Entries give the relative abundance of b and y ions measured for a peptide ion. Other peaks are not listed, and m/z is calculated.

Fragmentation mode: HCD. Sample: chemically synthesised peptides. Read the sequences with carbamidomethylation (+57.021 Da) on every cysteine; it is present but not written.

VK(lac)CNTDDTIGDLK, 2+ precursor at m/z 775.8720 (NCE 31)
<peaks>
- 300.192 | 1000 (b_2);
- 432.245 | 462 (y_4);
- 260.197 | 380 (y_2);
- 1091.521 | 318 (y_10);
- 1291.547 | 280 (b_11);
- 147.113 | 198 (y_1);
- 977.479 | 188 (y_9);
- 761.404 | 165 (y_7);
- 545.329 | 153 (y_5);
- 646.377 | 148 (y_6);
- 876.431 | 148 (y_8);
- 646.277 | 70 (b_11++);
- 375.224 | 64 (y_3);
- 503.711 | 36 (b_8++);
- 1404.631 | 11 (b_12);
- 546.264 | 10 (y_10++);
- 395.674 | 6 (b_6++);
- 588.764 | 6 (b_10++);
- 574.265 | 5 (b_4);
- 1176.520 | 3 (b_10)
</peaks>

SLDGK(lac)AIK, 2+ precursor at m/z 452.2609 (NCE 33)
<peaks>
- 703.398 | 1000 (y_6);
- 373.172 | 461 (b_4);
- 588.372 | 293 (y_5);
- 201.123 | 227 (b_2);
- 331.234 | 173 (y_3);
- 260.197 | 143 (y_2);
- 147.113 | 115 (y_1);
- 531.350 | 49 (y_4);
- 816.483 | 39 (y_7);
- 316.150 | 21 (b_3);
- 408.745 | 10 (y_7++)
</peaks>

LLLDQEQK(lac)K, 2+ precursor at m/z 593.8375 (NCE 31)
<peaks>
- 960.500 | 1000 (y_7);
- 227.175 | 881 (b_2);
- 847.416 | 645 (y_6);
- 732.389 | 273 (y_5);
- 147.113 | 214 (y_1);
- 347.229 | 195 (y_2);
- 1073.584 | 156 (y_8);
- 604.330 | 147 (y_4);
- 475.287 | 104 (y_3);
- 480.753 | 81 (y_7++);
- 340.259 | 53 (b_3);
- 537.295 | 37 (y_8++);
- 455.286 | 31 (b_4);
- 424.211 | 17 (y_6++);
- 712.388 | 12 (b_6);
- 366.698 | 3 (y_5++)
</peaks>

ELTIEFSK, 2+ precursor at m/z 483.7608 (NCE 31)
<peaks>
- 510.256 | 1000 (y_4);
- 724.388 | 802 (y_6);
- 381.213 | 464 (y_3);
- 147.113 | 455 (y_1);
- 234.145 | 443 (y_2);
- 623.340 | 389 (y_5);
- 243.134 | 266 (b_2);
- 362.697 | 141 (y_6++);
- 344.182 | 129 (b_3);
- 837.472 | 41 (y_7);
- 312.174 | 34 (y_5++);
- 820.409 | 4 (b_7)
</peaks>

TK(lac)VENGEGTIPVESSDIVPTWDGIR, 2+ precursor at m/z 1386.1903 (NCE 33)
<peaks>
- 844.431 | 1000 (y_7);
- 1670.838 | 701 (y_15);
- 345.224 | 587 (y_3);
- 302.171 | 328 (b_2);
- 401.239 | 268 (b_3);
- 943.500 | 165 (y_8);
- 1056.584 | 149 (y_9);
- 1345.675 | 145 (y_12);
- 175.119 | 99 (y_1);
- 530.282 | 87 (b_4);
- 1474.717 | 79 (y_13);
- 701.346 | 72 (b_6);
- 1258.643 | 66 (y_11);
- 830.389 | 55 (b_7);
- 1783.922 | 53 (y_16);
- 460.251 | 51 (y_4);
- 644.325 | 41 (b_5);
- 747.378 | 31 (y_6);
- 1171.611 | 27 (y_10);
- 646.331 | 26 (y_5)
</peaks>

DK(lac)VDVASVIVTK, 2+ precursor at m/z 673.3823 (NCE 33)
<peaks>
- 316.150 | 1000 (b_2);
- 931.546 | 627 (y_9);
- 1030.614 | 560 (y_10);
- 717.451 | 294 (y_7);
- 415.219 | 251 (b_3);
- 347.229 | 194 (y_3);
- 248.160 | 190 (y_2);
- 460.313 | 190 (y_4);
- 816.519 | 153 (y_8);
- 646.413 | 147 (y_6);
- 530.246 | 106 (b_4);
- 147.113 | 99 (y_1);
- 559.381 | 46 (y_5);
- 787.383 | 35 (b_7);
- 629.314 | 33 (b_5);
- 700.351 | 11 (b_6)
</peaks>

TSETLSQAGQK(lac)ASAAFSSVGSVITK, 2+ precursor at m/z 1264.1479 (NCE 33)
<peaks>
- 604.366 | 1000 (y_6);
- 1253.674 | 879 (y_13);
- 1324.711 | 854 (y_14);
- 361.245 | 694 (y_3);
- 1709.907 | 693 (y_17);
- 1095.604 | 646 (y_11);
- 877.499 | 643 (y_9);
- 1024.567 | 618 (y_10);
- 790.467 | 429 (y_8);
- 419.177 | 412 (b_4);
- 1524.827 | 405 (y_15);
- 1166.642 | 398 (y_12);
- 248.160 | 391 (y_2);
- 703.435 | 327 (y_7);
- 1780.944 | 314 (y_18);
- 818.389 | 208 (b_8);
- 460.313 | 205 (y_4);
- 547.345 | 203 (y_5);
- 532.261 | 193 (b_5);
- 1203.585 | 170 (b_11);
- 147.113 | 159 (y_1);
- 189.087 | 147 (b_2);
- 318.130 | 127 (b_3);
- 747.352 | 127 (b_7);
- 619.293 | 112 (b_6)
</peaks>

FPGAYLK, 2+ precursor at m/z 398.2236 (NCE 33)
<peaks>
- 551.319 | 1000 (y_5);
- 324.689 | 791 (y_6++);
- 147.113 | 669 (y_1);
- 648.372 | 417 (y_6);
- 260.197 | 371 (y_2);
- 423.260 | 186 (y_3);
- 494.297 | 128 (y_4);
- 276.163 | 48 (y_5++);
- 302.150 | 48 (b_3);
- 245.128 | 40 (b_2);
- 373.187 | 39 (b_4)
</peaks>

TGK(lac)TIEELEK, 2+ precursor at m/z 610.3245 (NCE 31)
<peaks>
- 861.456 | 1000 (y_7);
- 147.113 | 883 (y_1);
- 359.193 | 694 (b_3);
- 276.155 | 533 (y_2);
- 159.076 | 447 (b_2);
- 760.409 | 422 (y_6);
- 647.325 | 363 (y_5);
- 518.282 | 177 (y_4);
- 389.239 | 149 (y_3);
- 531.290 | 146 (y_8++);
- 1061.573 | 127 (y_8);
- 460.240 | 126 (b_4);
- 287.166 | 91 (b_5++);
- 1118.594 | 54 (y_9);
- 324.166 | 32 (y_5++);
- 702.367 | 14 (b_6);
- 351.687 | 13 (b_6++);
- 559.801 | 8 (y_9++);
- 831.409 | 6 (b_7)
</peaks>